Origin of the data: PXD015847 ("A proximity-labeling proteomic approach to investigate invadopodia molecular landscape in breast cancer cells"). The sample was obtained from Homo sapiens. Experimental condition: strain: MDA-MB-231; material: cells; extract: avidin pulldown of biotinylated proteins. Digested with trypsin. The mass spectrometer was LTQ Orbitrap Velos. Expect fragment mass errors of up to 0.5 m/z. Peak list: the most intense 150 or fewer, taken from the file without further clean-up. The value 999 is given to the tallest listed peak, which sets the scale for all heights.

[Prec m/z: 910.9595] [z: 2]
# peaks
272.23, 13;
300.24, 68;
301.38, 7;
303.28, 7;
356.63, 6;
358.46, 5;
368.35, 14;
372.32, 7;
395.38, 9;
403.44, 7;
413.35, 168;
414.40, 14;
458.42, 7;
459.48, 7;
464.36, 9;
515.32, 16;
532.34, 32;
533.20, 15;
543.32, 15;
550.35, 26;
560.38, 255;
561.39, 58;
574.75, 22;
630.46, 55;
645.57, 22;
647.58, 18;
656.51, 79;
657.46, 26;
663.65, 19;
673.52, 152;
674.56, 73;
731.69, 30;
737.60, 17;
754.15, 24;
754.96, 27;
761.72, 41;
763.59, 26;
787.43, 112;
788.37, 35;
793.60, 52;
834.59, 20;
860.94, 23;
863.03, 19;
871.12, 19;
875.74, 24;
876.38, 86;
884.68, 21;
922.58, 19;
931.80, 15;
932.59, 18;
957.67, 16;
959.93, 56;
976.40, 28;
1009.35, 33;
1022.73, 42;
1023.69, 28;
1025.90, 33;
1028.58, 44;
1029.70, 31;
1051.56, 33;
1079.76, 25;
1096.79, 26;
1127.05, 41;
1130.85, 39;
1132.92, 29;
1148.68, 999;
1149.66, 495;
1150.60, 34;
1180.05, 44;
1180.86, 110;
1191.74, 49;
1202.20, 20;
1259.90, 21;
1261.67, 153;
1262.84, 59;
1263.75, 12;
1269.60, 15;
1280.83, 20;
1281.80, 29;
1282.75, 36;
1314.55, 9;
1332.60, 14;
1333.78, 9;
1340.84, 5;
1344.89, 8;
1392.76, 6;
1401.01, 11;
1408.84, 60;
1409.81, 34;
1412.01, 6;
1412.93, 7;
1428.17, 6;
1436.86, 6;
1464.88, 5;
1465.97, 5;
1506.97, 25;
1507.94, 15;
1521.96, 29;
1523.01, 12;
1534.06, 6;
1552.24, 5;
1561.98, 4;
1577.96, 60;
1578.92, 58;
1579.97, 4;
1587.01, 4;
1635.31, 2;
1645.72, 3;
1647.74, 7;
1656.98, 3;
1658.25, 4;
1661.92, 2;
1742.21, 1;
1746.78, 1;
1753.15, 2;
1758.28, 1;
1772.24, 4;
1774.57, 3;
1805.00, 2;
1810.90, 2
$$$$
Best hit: (cam)-LELFLPEEYPM(ox)AAPK
Est. probability: 0.55
Next best: LE(cam)LFLPEEYPM(ox)AAPK (0.15)
Peak labels (first sequence): 630.46 = y6 | 793.60 = y7 | 1051.56 = y9 | 1148.68 = y10 | 1261.67 = y11 | 1408.84 = y12 | 1521.96 = y13 | 761.72 = y13++ | 300.24 = b2 | 413.35 = b3 | 560.38 = b4 | 673.52 = b5 | 1028.58 = b8 | 1191.74 = b9 | 1506.97 = b12 | 1577.96 = b13 | 656.51 = b5-NH3 | 532.34 = a4 | 645.57 = a5 | 414.40 = b3 isotope | 561.39 = b4 isotope | 657.46 = b5-NH3 isotope | 674.56 = b5 isotope | 1029.70 = b8 isotope | 1149.66 = y10 isotope | 1262.84 = y11 isotope | 1409.81 = y12 isotope | 1507.94 = b12 isotope | 1523.01 = y13 isotope | 1578.92 = b13 isotope